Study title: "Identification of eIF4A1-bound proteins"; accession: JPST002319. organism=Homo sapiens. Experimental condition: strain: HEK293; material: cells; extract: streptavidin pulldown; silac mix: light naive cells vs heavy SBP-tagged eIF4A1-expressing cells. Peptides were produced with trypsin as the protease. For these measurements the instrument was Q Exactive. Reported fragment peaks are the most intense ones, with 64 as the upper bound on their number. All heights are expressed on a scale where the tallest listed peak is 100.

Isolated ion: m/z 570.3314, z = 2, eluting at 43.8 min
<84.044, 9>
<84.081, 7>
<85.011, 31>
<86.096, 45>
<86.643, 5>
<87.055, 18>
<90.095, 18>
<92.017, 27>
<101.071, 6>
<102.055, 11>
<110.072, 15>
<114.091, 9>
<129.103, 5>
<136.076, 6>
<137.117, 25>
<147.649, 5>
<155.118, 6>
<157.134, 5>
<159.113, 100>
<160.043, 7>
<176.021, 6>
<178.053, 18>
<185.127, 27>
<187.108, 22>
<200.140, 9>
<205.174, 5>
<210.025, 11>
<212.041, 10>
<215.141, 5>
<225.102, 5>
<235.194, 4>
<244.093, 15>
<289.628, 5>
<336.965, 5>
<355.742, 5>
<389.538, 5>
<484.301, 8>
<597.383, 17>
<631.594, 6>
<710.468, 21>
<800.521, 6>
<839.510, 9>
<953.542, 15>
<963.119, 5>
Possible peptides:
- SVNELIYK(+8.01)R(+10.01) (0.99)
Mods: a heavy SILAC label on K8 and a heavy SILAC label on R9
Theoretical neutral mass: 1138.6465 Da
Precursor error: +1.5 ppm
Share of listed intensity explained: 51%
Bonds covered: 6 of 8
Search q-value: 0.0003
Protein match: Large ribosomal subunit protein uL30 (RPL7, P18124)
Residues: 149-157
Neutral mass: 1138.648 Da
Identified fragments:
<84.044, 9> imm(E-H2O)
<84.081, 7> ?
<85.011, 31> ?
<86.096, 45> imm(L/I)
<86.643, 5> ?
<87.055, 18> imm(N)
<90.095, 18> ?
<92.017, 27> ?
<101.071, 6> ?
<102.055, 11> imm(E)
<110.072, 15> ?
<114.091, 9> ?
<129.103, 5> ?
<136.076, 6> imm(Y)
<137.117, 25> ?
<147.649, 5> ?
<155.118, 6> ?
<157.134, 5> ?
<159.113, 100> a2
<160.043, 7> ?
<176.021, 6> ?
<178.053, 18> ?
<185.127, 27> y1
<187.108, 22> b2
<200.140, 9> ?
<205.174, 5> ?
<210.025, 11> ?
<212.041, 10> ?
<215.141, 5> ?
<225.102, 5> ?
<235.194, 4> ?
<244.093, 15> NE internal
<289.628, 5> ?
<336.965, 5> ?
<355.742, 5> ?
<389.538, 5> ?
<484.301, 8> y3
<597.383, 17> y4
<631.594, 6> ?
<710.468, 21> y5
<800.521, 6> ?
<839.510, 9> y6
<953.542, 15> ?
<963.119, 5> ?